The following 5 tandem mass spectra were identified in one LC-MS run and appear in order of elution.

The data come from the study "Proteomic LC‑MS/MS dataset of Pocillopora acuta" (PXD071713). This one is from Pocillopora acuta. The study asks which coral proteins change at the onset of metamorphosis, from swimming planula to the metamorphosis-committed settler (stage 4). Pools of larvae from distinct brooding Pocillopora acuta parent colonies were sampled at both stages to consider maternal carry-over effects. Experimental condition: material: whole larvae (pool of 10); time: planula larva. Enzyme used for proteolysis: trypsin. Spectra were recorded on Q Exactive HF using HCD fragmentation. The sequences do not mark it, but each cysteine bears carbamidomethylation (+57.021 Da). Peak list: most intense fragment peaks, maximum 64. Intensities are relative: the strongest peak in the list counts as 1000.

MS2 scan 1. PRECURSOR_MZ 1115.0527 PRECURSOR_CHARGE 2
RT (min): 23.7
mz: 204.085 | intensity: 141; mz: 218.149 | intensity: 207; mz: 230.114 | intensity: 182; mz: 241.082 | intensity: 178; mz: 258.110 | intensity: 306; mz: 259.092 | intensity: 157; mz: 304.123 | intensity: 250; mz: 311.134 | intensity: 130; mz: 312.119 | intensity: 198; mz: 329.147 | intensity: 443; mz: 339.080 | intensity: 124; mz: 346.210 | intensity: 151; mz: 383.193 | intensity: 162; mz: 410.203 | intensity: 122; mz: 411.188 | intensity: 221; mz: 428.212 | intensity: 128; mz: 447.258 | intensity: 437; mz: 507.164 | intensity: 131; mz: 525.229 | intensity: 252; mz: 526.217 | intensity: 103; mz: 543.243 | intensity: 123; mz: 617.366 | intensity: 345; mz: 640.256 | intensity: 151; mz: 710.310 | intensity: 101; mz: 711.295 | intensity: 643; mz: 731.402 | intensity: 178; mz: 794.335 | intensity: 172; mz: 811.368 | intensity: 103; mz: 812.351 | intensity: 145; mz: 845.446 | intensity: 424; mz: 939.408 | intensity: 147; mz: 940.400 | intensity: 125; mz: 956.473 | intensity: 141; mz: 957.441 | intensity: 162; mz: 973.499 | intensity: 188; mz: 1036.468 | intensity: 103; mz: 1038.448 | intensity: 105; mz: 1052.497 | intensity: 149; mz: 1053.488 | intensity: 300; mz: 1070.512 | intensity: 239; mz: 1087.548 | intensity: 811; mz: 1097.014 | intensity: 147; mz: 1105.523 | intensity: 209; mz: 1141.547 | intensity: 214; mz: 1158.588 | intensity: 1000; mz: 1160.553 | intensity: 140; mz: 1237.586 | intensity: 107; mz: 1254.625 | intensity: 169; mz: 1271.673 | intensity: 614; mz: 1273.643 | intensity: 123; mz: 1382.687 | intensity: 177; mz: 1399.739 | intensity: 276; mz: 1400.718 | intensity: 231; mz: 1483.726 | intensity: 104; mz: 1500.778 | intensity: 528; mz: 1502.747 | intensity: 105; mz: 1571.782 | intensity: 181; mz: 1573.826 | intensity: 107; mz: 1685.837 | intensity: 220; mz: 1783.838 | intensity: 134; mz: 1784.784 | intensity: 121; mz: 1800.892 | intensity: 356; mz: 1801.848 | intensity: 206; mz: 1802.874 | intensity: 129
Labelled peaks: 218.149 y2; 346.210 y3; 447.258 y4; 617.366 y6; 731.402 y7; 845.446 y8; 973.499 y9; 1087.548 y10; 1158.588 y11; 1271.673 y12; 1399.739 y13; 1500.778 y14; 1685.837 y16; 1800.892 y17; 258.110 b2; 329.147 b3; 428.212 b4; 543.243 b5; 957.441 b9; 1070.512 b10; 1141.547 b11; 956.473 y9-NH3; 1254.625 y12-NH3; 1382.687 y13-NH3; 1483.726 y14-NH3; 1783.838 y17-NH3; 241.082 b2-NH3; 311.134 b3-H2O; 312.119 b3-NH3; 410.203 b4-H2O; 411.188 b4-NH3; 525.229 b5-H2O; 526.217 b5-NH3; 640.256 b6-NH3; 710.310 b7-H2O; 711.295 b7-NH3; 811.368 b8-H2O; 812.351 b8-NH3; 939.408 b9-H2O; 940.400 b9-NH3; 1052.497 b10-H2O; 1053.488 b10-NH3; 1237.586 b12-H2O; 230.114 a2; 1105.523 precursor-H2O^2
Ranking:
1) QEAVDNATQLANQNNGLTQAK via the M+1 peak (0.99)
Calculated monoisotopic mass: 2227.0829 Da; Protein: Myosin motor domain-containing protein (pdam_00004233, A0A3M6UH47); Residues: 1693-1713; Measured neutral mass: 2228.091 Da (M+1 peak)

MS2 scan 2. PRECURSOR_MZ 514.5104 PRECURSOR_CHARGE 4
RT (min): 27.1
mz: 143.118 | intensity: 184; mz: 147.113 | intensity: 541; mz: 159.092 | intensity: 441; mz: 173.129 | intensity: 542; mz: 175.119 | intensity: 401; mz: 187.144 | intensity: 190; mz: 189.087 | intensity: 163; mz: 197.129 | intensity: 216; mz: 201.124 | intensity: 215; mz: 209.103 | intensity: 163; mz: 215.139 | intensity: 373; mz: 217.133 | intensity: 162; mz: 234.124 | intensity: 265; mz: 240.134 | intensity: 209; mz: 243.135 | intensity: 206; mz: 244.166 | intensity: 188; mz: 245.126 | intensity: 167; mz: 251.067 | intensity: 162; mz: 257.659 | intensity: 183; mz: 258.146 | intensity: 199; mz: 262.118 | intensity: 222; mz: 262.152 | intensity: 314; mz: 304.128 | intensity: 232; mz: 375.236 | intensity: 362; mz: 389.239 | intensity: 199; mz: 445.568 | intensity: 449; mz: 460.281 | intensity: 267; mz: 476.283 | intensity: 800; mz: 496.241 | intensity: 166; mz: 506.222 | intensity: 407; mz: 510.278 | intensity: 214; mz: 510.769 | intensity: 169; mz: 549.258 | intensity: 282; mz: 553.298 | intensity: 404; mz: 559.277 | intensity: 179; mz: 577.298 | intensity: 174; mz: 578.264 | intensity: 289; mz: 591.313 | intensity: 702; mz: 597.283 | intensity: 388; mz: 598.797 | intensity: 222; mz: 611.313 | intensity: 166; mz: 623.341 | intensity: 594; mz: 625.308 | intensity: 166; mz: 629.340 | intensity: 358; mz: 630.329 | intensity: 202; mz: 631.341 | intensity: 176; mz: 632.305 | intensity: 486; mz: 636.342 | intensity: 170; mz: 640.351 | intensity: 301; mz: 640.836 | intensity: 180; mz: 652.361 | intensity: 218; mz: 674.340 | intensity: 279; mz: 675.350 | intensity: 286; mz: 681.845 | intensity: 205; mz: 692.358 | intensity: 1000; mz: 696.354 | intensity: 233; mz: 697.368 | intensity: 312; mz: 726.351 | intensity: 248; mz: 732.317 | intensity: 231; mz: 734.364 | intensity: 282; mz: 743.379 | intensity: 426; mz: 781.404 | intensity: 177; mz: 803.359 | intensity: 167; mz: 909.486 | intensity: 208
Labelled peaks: 175.119 y1; 262.152 y2; 375.236 y3; 476.283 y4; 591.313 y5; 692.358 y6; 506.222 b4; 732.317 b6; 803.359 b7; 632.305 b11^2; 681.845 b12^2; 245.126 y2-NH3; 611.313 int. PEAGKQ
Ranking:
1) FKDDPEAGKQFVTDTLSR via the M+1 peak (0.99)
Calculated monoisotopic mass: 2053.0116 Da; Protein: Hydroxyacyl-coenzyme A dehydrogenase, mitochondrial (pdam_00009464, A0A3M6TGA8); Residues: 98-115; Measured neutral mass: 2054.012 Da (M+1 peak)

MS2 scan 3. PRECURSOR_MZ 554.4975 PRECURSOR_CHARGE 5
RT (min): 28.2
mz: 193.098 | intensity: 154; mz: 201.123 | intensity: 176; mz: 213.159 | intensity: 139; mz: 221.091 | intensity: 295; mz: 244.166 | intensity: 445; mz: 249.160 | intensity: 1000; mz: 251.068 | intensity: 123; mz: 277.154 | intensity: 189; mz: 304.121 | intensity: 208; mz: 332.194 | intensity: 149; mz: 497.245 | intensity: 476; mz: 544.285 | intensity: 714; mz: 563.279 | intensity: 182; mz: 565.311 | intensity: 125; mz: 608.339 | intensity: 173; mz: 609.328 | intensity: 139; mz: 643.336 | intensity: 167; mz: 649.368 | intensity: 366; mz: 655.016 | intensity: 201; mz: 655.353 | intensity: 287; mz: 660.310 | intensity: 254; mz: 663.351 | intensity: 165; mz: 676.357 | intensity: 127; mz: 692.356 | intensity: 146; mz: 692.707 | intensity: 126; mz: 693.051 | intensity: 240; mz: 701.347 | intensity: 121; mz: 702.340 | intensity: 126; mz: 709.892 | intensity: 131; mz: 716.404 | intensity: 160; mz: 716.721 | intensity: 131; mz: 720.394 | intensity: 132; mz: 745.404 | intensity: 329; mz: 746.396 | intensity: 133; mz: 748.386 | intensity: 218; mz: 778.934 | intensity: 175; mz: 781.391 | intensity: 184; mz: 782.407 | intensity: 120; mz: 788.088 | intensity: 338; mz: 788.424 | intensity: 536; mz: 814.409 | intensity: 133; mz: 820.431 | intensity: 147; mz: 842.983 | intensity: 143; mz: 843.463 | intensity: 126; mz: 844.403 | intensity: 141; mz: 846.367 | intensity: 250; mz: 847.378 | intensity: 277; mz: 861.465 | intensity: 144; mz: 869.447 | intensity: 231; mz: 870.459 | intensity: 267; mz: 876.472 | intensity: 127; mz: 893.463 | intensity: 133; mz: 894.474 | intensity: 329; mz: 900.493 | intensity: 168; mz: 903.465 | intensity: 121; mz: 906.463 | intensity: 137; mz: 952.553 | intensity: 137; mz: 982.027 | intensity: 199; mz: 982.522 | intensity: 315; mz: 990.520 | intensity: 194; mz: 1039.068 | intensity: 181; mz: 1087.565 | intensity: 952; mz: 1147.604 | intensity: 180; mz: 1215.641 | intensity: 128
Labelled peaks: 244.166 y2; 903.465 y8; 990.520 y9; 1087.565 y10; 544.285 y10^2; 1215.641 y11; 608.339 y11^2; 778.934 y14^2; 842.983 y15^2; 900.493 y16^2; 982.027 y17^2; 655.016 y17^3; 692.707 y18^3; 716.404 y19^3; 745.404 y20^3; 788.088 y22^3; 277.154 b2; 655.353 b13^2; 720.394 y13-H2O^2; 249.160 a2; 193.098 int. YG-CO; 221.091 int. YG; 788.424 y22^3+i; 982.522 y17^2+i
Ranking:
1) IYGAGASALYDKVEIKPSDVDKTTPK via the M+2 peak (0.99)
Calculated monoisotopic mass: 2765.4487 Da; Measured neutral mass: 2767.451 Da (M+2 peak)

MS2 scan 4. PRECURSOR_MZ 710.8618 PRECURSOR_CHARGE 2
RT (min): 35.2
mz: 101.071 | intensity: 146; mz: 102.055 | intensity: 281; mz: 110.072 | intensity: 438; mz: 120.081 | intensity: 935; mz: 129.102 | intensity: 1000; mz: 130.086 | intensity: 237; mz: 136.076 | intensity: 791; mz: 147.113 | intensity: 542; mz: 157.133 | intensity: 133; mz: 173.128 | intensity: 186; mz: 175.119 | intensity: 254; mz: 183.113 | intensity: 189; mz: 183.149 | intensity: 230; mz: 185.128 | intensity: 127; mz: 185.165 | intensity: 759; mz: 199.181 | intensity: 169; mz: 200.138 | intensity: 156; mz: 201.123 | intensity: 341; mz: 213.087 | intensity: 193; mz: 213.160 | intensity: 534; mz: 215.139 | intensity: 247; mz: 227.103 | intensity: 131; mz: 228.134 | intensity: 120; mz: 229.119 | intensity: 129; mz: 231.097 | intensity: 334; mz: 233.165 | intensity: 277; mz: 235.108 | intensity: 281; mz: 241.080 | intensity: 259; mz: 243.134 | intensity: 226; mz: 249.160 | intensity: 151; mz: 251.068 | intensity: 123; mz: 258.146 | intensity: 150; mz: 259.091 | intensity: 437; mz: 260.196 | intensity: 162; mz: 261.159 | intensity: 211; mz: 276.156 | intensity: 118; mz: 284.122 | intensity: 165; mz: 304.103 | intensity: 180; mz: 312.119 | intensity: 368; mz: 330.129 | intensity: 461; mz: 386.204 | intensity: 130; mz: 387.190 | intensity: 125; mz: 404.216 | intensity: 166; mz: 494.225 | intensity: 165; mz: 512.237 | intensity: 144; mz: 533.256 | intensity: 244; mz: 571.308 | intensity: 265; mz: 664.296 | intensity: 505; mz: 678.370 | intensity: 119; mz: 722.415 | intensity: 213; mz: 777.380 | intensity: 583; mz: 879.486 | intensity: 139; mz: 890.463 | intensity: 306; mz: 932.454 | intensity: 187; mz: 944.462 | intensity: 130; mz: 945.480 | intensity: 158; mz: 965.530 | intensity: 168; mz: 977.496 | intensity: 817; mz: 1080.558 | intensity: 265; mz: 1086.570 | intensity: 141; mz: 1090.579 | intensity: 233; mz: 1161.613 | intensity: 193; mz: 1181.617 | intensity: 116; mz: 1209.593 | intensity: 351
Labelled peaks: 147.113 y1; 276.156 y2; 404.216 y3; 533.256 y4; 977.496 y8; 1090.579 y9; 1161.613 y10; 259.091 b2; 330.129 b3; 129.102 y1-H2O; 130.086 y1-NH3; 258.146 y2-H2O; 386.204 y3-H2O; 387.190 y3-NH3; 241.080 b2-H2O; 312.119 b3-H2O; 1080.558 b10-CH4SO; 1209.593 b11-CH4SO; 102.055 a1; 231.097 a2; 101.071 immonium Q
Ranking:
1) EEALALLM(ox)EQEK via the M+1 peak (0.99)
Calculated monoisotopic mass: 1418.6963 Da; Protein: FERM domain-containing protein (PMEA_00008696, A0AAU9WPV4); Residues: 416-427; Measured neutral mass: 1419.709 Da (M+1 peak)

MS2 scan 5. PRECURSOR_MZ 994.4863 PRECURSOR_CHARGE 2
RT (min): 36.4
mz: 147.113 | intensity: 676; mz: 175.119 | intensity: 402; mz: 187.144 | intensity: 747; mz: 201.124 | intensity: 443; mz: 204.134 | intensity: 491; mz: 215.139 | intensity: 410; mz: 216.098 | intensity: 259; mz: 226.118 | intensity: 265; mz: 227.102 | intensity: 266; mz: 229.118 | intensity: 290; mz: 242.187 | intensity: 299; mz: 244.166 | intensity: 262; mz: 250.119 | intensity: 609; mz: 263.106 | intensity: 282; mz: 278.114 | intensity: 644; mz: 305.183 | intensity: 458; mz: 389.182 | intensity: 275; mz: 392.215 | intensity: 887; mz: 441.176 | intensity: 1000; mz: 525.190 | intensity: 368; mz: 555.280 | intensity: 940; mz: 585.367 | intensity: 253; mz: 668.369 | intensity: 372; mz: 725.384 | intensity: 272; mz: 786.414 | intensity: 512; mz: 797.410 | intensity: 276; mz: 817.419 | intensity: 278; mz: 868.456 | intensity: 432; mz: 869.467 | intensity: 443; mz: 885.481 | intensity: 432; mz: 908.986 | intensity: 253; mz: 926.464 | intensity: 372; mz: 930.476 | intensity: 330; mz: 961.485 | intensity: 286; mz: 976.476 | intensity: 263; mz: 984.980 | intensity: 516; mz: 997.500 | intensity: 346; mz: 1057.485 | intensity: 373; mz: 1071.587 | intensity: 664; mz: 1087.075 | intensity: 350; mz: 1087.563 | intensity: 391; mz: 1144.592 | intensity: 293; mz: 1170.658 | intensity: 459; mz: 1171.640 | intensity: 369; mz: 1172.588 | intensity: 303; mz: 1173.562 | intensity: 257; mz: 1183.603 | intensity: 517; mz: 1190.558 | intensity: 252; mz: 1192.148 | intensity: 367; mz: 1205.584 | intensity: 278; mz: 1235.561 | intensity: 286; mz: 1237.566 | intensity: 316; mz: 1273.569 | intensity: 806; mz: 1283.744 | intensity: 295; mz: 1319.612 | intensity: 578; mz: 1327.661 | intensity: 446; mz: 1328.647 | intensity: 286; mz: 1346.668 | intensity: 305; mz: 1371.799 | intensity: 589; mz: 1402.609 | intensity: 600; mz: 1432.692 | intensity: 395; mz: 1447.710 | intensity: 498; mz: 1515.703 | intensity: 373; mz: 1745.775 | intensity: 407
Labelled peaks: 147.113 y1; 204.134 y2; 305.183 y3; 392.215 y4; 555.280 y5; 668.369 y6; 797.410 y7; 926.464 y8; 1057.485 y9; 1273.569 y11; 1402.609 y12; 1515.703 y13; 1745.775 y15; 242.187 b2; 585.367 b5; 930.476 b8; 1190.558 b10; 1319.612 b11; 1432.692 b12; 984.980 precursor-H2O^2
Ranking:
1) KLTELESEMEEIYSTGK via the M+1 peak (0.99)
Calculated monoisotopic mass: 1985.9503 Da; Measured neutral mass: 1986.958 Da (M+1 peak)